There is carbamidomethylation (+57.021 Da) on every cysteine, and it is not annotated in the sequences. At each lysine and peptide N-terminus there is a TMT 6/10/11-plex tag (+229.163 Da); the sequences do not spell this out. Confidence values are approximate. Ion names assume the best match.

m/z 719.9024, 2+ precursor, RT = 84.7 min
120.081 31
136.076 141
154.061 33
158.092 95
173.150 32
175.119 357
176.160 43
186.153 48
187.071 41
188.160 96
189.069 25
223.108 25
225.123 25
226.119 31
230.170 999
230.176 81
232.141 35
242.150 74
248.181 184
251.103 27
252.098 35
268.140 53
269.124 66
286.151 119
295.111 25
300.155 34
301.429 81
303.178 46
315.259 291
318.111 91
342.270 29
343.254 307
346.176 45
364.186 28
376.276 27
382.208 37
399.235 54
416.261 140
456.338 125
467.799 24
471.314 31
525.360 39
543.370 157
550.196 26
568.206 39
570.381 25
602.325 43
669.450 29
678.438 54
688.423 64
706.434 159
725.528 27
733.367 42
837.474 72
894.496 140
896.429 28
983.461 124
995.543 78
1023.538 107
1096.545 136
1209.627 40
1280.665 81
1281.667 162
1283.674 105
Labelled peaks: y1 +R 175.119, y2 +Q 303.178, y3 +L 416.261, y5 +GE 602.325, y6 +M 733.367, y7 +Y 896.429, y8 +S 983.461, y9 +L 1096.545, b1 +I 343.254, b2 +L 456.338, b3 +S 543.370, b4 +Y 706.434, b5 +M 837.474, b6 +G 894.496, b7 +E 1023.538, y1-17 158.092, y2-17 286.151, y3-17 399.235, b3-18 525.360, b4-18 688.423, a1 315.259, a4 678.438, a7 995.543, GE internal 187.071, MG internal 189.069, SY-28 internal 223.108, LQ internal 242.150, SY internal 251.103, YM internal 295.111, GEL internal 300.155, MGE internal 318.111, LSY-18 internal 346.176, LSY internal 364.186, Imm-Y 136.076, intact tag 230.170
ID: ILSYMGELQR
Match confidence: 0.99
Not ruled out: none found
Modifications: only the fixed ones
Chemical formula: C61[13C]4H108N15[15N]O18S
Calculated monoisotopic mass: 1437.7853 Da
Precursor error: +3.5 ppm
Backbone bonds with an ion: 9 of 9
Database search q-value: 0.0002
Species: Mus musculus
Residues whose order the peaks leave open: none

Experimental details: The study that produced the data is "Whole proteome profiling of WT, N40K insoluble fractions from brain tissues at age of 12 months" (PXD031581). The analysed material came from Mus musculus. Insoluble proteome of hippocampus from 12-month-old wild-type and N40K transgenic mice (splicing-related Alzheimer's disease model) was profiled to find protein changes in insoluble fractions. Samples were TMT-multiplexed and fractionated by basic pH reverse-phase chromatography before LC-MS/MS. Sample details: run type: fraction series; material: hippocampus; time: 12 months of age; extract: RIPA-insoluble fraction (8 M urea, 2% SDS); tmt mix: wild type and N40K transgenic; fraction: 30. The proteins were cleaved with trypsin. The instrument in this experiment was Q Exactive HF; ions were fragmented by HCD.